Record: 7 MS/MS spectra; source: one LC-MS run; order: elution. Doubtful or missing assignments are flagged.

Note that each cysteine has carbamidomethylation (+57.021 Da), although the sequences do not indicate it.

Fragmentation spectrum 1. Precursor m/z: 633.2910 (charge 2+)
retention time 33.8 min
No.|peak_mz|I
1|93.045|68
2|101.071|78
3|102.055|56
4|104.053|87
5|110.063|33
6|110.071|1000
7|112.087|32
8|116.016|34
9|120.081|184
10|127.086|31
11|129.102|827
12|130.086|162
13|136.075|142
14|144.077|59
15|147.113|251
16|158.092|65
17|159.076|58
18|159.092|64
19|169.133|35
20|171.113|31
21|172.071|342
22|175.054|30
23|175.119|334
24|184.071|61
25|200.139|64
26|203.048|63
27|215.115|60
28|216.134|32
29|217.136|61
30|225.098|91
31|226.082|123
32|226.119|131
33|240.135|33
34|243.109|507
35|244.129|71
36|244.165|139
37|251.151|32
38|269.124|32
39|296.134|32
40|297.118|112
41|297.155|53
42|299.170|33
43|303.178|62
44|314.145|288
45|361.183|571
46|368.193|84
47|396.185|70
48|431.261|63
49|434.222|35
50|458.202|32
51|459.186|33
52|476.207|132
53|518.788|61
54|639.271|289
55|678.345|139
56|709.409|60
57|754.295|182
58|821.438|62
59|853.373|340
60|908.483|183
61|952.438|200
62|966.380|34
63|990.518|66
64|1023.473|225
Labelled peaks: 102.055 = immonium E, 112.087 = immonium R-NH3, 136.075 = immonium Y, 144.077 = a2+, 158.092 = y1-NH3+, 171.113 = internal AV, 172.071 = b2+, 175.119 = y1+, 215.115 = a3+, 225.098 = b3-H2O+, 226.082 = b3-NH3+, 243.109 = b3+, 296.134 = b4-H2O+, 297.118 = b4-NH3+, 299.170 = internal GAAV, 314.145 = b4+, 361.183 = y3+, 396.185 = b5-NH3+, 458.202 = y4-H2O+, 459.186 = y4-NH3+, 476.207 = y4+, 639.271 = y5+, 754.295 = y6+, 853.373 = y7+, 952.438 = y8+, 1023.473 = y9+
Sequence: NGAAVVDYN(deam)GER
P(correct): 99%
Calculated mass: 1264.5684 Da
Mass error: -0.7 ppm
Organism: Dreissena polymorpha
Observed mass: 1264.567 Da

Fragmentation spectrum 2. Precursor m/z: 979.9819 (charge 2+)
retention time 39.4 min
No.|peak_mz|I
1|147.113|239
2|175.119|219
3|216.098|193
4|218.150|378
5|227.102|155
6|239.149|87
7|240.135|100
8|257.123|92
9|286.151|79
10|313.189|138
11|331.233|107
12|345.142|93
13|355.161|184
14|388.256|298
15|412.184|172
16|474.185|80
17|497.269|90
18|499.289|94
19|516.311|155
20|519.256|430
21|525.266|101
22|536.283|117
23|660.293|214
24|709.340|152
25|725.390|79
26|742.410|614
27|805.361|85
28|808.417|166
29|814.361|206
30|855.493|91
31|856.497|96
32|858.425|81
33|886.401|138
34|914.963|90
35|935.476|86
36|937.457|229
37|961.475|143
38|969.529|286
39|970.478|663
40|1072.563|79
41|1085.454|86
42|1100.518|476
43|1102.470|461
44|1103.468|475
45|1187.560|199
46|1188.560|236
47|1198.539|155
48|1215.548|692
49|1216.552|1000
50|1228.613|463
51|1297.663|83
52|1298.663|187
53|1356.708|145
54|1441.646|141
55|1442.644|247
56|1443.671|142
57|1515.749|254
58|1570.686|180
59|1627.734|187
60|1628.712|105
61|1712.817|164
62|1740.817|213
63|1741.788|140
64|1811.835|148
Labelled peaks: 175.119 = y1+, 216.098 = b2+, 345.142 = b3+, 474.185 = b4+, 709.340 = y6+, 808.417 = y7+, 858.425 = b7+, 937.457 = y8+, 970.478 = parent-H2O++, 1100.518 = y9+, 1228.613 = y10+, 1356.708 = y11+
Sequence: SQEEQKKYEVAMANFR as its M+1 isotope
P(correct): 99%
Calculated mass: 1956.9364 Da
Observed mass: 1957.949 Da (M+1 peak)

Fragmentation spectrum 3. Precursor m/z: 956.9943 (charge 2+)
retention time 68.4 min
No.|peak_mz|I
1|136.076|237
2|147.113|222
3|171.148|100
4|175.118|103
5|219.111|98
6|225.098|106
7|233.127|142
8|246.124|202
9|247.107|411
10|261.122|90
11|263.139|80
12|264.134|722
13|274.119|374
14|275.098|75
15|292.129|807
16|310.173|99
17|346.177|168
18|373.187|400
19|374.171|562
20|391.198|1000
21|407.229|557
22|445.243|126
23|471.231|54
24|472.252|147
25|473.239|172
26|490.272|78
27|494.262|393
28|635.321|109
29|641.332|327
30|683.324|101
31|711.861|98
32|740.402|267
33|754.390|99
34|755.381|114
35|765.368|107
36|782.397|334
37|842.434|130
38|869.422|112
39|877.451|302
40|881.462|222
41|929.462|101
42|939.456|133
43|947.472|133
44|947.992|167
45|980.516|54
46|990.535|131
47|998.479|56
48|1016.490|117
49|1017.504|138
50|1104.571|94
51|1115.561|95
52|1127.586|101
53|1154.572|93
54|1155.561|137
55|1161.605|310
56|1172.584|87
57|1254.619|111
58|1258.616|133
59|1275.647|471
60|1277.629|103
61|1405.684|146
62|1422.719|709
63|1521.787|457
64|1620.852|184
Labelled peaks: 136.076 = immonium Y, 147.113 = y1+, 233.127 = internal PY-CO, 261.122 = internal PY, 263.139 = internal YV, 264.134 = a2+, 274.119 = b2-H2O+, 292.129 = b2+, 310.173 = y2+, 373.187 = b3-H2O+, 374.171 = b3-NH3+, 391.198 = b3+, 407.229 = y3+, 471.231 = internal HVFS, 472.252 = b4-H2O+, 473.239 = b4-NH3+, 490.272 = b4+, 494.262 = y4+, 641.332 = y5+, 711.861 = y12++, 740.402 = y6+, 877.451 = y7+, 990.535 = y8+, 1017.504 = b9-H2O+, 1154.572 = b10-H2O+, 1155.561 = b10-NH3+, 1161.605 = y10+, 1172.584 = b10+, 1254.619 = b11-NH3+, 1258.616 = y11-NH3+, 1275.647 = y11+, 1405.684 = y12-NH3+, 1422.719 = y12+, 1521.787 = y13+, 1620.852 = y14+
Sequence: QYVVFNGNLHVFSPYK as its M+1 isotope
P(correct): 99%
Calculated mass: 1910.9679 Da
Organism: Dreissena polymorpha
Observed mass: 1911.974 Da (M+1 peak)

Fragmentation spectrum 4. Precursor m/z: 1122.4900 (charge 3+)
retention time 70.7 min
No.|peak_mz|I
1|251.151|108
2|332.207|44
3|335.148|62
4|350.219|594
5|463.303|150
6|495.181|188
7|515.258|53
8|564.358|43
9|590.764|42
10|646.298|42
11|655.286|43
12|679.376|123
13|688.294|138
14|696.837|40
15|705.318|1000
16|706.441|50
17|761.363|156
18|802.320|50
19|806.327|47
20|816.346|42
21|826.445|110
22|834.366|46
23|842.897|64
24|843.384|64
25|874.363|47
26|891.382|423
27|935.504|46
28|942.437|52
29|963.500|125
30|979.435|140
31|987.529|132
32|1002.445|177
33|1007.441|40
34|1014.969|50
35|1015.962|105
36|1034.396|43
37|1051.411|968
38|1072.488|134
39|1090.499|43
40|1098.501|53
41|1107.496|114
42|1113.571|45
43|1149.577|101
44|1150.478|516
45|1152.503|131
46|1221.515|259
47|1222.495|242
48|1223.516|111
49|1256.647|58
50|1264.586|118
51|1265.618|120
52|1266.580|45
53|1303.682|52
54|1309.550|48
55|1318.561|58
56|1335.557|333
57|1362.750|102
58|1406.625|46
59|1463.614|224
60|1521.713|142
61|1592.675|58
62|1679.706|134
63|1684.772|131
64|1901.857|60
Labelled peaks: 251.151 = internal LH, 332.207 = b3-H2O+, 335.148 = y2+, 350.219 = b3+, 463.303 = b4+, 495.181 = y3+, 564.358 = b5+, 679.376 = b6+, 688.294 = y5-NH3+, 696.837 = b11++, 705.318 = y5+, 761.363 = b12++, 816.346 = y6-H2O+, 826.445 = b7+, 834.366 = y6+, 842.897 = b13++, 874.363 = y7-NH3+, 891.382 = y7+, 935.504 = a8+, 963.500 = b8+, 979.435 = b16++, 1014.969 = b17++, 1034.396 = y8-NH3+, 1051.411 = y8+, 1098.501 = b19-H2O++, 1107.496 = b19++, 1149.577 = b9+, 1150.478 = y9+, 1221.515 = y10+, 1335.557 = y11+, 1463.614 = y13+, 1521.713 = b12+, 1592.675 = y14+, 1679.706 = y15+, 1684.772 = b13+
Sequence: VLHITDFHWDQEYSEGANAVCGEPLCCR as its M+2 isotope
P(correct): 99%
Calculated mass: 3362.4543 Da
Organism: Dreissena polymorpha
Observed mass: 3364.448 Da (M+2 peak)

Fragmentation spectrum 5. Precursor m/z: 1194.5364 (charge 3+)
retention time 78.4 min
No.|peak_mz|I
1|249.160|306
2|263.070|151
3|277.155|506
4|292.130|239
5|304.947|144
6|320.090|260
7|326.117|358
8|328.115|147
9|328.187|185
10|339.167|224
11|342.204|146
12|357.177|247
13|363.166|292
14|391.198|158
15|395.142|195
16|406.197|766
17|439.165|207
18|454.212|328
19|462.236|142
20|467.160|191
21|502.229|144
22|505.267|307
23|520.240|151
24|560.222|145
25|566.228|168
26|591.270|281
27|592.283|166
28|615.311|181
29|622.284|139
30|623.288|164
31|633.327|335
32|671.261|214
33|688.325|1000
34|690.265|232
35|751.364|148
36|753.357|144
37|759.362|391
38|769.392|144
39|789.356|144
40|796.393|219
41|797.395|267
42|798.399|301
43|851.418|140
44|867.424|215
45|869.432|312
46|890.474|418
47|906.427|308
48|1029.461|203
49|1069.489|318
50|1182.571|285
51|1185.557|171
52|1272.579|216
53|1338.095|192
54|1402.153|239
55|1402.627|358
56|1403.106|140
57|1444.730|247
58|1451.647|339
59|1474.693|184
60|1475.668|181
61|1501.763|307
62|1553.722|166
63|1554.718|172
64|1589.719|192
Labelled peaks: 277.155 = y2-NH3+, 320.090 = internal DM(ox)G, 328.187 = b3+, 406.197 = internal YEL, 454.212 = y3+, 467.160 = internal DM(ox)GF, 566.228 = internal LYCE, 591.270 = y4+, 615.311 = b6-CH4SO+, 688.325 = y5+, 759.362 = y6+, 906.427 = y7+, 1069.489 = y8+, 1182.571 = y9+, 1272.579 = y20++, 1402.627 = b23-NH3++, 1474.693 = y11+, 1554.718 = b26-H2O++, 1589.719 = y12+
Sequence: LVDM(ox)GFVEEGGFLYCEKDYELYFAPHCFK as its M+2 isotope
P(correct): 90%
Calculated mass: 3578.5873 Da
Organism: Dreissena polymorpha
Observed mass: 3580.587 Da (M+2 peak)

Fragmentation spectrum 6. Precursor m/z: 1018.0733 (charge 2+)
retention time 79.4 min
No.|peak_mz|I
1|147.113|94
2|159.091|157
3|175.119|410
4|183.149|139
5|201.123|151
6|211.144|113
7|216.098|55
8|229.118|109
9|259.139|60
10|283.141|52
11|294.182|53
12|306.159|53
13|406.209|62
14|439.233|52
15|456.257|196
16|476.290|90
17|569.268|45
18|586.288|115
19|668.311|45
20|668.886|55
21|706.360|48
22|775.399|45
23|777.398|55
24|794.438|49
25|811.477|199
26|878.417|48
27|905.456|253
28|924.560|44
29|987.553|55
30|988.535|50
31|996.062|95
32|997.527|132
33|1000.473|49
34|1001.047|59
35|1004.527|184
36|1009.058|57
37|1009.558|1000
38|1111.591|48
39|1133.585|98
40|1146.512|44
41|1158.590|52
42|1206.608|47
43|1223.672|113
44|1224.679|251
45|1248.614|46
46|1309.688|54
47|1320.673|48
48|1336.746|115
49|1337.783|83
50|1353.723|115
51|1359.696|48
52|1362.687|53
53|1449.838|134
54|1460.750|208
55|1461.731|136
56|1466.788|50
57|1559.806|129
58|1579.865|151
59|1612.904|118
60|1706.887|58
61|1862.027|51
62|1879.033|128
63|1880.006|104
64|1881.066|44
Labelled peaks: nothing assigned
Sequence: unidentified
Observed mass: 2034.132 Da

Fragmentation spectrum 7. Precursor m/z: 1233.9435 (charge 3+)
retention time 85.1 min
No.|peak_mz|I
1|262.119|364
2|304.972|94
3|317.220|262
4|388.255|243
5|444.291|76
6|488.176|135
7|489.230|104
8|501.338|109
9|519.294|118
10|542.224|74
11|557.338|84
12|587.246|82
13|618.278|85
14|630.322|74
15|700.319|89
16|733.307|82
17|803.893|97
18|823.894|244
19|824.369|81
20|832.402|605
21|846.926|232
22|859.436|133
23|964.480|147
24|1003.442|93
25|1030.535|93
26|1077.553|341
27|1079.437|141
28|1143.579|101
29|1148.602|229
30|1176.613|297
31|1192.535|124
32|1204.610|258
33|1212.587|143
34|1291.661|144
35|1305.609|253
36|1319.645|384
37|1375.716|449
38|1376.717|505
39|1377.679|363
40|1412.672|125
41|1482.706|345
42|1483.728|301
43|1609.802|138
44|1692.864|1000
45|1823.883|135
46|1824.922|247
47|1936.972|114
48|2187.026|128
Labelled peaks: 262.119 = b2+, 317.220 = y3+, 388.255 = y4+, 489.230 = internal PLYD, 501.338 = y5+, 618.278 = internal PLYDE, 733.307 = internal PLYDED, 803.893 = b15++, 823.894 = b16-NH3++, 832.402 = b16++, 846.926 = y15++, 964.480 = b9+, 1077.553 = b10+, 1176.613 = b11+, 1204.610 = y11+, 1291.661 = b12+, 1319.645 = y12+, 1482.706 = y13+, 1692.864 = y15+, 1823.883 = y16+, 1936.972 = y17+
Sequence: NFSSALKTDIVDSNNGVLMPLYDEDTNMLLAIGK as its M+1 isotope
P(correct): 60%
Not ruled out: NFSSALKTDIVDSNN(deam)GVLMPLYDEDTNMLLAIGK (25%)
Deamidation and a 13C precursor both add about 1 Da.
Organism: Dreissena polymorpha
Observed mass: 3698.809 Da (M+1 peak)

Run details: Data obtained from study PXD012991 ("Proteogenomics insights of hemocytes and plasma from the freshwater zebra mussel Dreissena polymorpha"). Species sampled: Dreissena polymorpha. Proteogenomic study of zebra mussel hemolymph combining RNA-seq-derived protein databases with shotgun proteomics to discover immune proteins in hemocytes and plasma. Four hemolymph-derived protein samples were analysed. Enzyme used for proteolysis: trypsin. Tandem mass spectra were obtained on Q Exactive.